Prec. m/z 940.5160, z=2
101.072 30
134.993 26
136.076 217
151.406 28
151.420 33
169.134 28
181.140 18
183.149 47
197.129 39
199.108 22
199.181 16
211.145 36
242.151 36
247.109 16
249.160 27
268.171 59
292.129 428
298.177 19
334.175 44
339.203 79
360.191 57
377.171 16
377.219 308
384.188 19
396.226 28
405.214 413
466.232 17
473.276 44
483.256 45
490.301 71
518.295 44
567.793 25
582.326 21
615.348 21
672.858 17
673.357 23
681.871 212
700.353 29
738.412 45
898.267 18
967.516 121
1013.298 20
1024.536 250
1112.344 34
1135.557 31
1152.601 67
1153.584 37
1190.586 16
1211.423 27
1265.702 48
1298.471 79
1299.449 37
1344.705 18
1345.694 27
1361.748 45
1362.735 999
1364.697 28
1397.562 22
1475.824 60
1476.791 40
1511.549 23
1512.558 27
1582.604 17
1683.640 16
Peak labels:
ion	m/z
y1 +R[+6.0201]	181.140
y2 +S	268.171
y6	700.353
y9 +PGL	967.516
y10 +G	1024.536
y11 +Q	1152.601
y13 +PL	1362.735
y13++	681.871
y14 +I	1475.824
y14++	738.412
b3 +AGY	292.129
b4 +I	405.214
b5 +I	518.295
b6 +P	615.348
y11-NH3	1135.557
y11-H2O++	567.793
y13-H2O	1344.705
y13-NH3	1345.694
y13-H2O++	672.858
y13-NH3++	673.357
a2	101.072
a4	377.219
a5	490.301
int(IP-CO)	183.149
int(IP)	211.145
int(LQ)	242.151
int(GYI)	334.175
int(PLQ)	339.203
int(PLQG)	396.226
imm(Y)	136.076
Likeliest peptide: AGYIIPLQGPGLTTTESR[+6.0201]
ID confidence: almost certain
Alternative assignments: none
PTMs: a heavy SILAC label on R18 | Elemental formula: C77[13C]6H136N22O27 | Calculated mass: 1879.0147 Da | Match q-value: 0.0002 | Protein's organism: Homo sapiens

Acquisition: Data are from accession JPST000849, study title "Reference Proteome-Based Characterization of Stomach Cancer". Organism: Homo sapiens. Peptides were produced with trypsin as the protease. The mass spectrometer used was Q Exactive, with HCD as the fragmentation method.